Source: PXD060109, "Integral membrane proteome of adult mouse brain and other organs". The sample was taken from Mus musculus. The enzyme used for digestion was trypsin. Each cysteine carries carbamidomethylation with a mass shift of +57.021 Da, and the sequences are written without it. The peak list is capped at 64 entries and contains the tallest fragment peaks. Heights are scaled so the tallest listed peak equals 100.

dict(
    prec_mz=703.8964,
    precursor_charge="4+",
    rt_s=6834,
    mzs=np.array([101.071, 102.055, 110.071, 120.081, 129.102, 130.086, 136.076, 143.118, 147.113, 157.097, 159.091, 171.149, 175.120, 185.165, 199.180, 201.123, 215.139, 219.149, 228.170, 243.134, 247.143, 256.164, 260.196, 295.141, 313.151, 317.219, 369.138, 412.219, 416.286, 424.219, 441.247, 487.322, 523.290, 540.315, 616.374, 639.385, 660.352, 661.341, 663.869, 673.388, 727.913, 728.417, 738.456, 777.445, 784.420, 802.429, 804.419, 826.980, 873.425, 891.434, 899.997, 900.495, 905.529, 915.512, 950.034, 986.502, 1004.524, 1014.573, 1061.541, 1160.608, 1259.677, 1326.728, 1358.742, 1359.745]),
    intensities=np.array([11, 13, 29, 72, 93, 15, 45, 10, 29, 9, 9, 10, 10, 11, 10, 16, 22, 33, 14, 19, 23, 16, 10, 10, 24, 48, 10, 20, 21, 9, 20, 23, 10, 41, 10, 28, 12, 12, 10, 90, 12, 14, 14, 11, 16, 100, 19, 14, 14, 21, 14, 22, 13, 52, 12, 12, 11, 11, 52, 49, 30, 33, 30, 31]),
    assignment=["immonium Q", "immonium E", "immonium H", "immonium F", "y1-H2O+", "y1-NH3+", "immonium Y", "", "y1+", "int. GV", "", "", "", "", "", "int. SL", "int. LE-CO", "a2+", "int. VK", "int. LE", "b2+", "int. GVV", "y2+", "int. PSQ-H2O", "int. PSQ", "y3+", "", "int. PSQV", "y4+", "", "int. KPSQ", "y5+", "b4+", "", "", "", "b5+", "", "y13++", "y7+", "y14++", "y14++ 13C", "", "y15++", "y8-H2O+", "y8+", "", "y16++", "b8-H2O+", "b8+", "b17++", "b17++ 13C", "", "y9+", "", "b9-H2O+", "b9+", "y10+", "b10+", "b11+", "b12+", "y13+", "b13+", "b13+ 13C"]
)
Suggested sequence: VFIYHGSSLGVVVKPSQVLEGEAVGIK
Confidence in the match: high
Could also be: -
Modified residues: none; Calculated monoisotopic mass: 2811.5535 Da; Matched intensity: 85%; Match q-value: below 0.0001; From protein: Integrin alpha-7 (Itga7, Q61738); Protein positions: 455-481; Precursor neutral mass: 2811.556 Da; Order taken from the database: V1-F2, I3-Y4, G6-S8, P15-Q17, G21-E22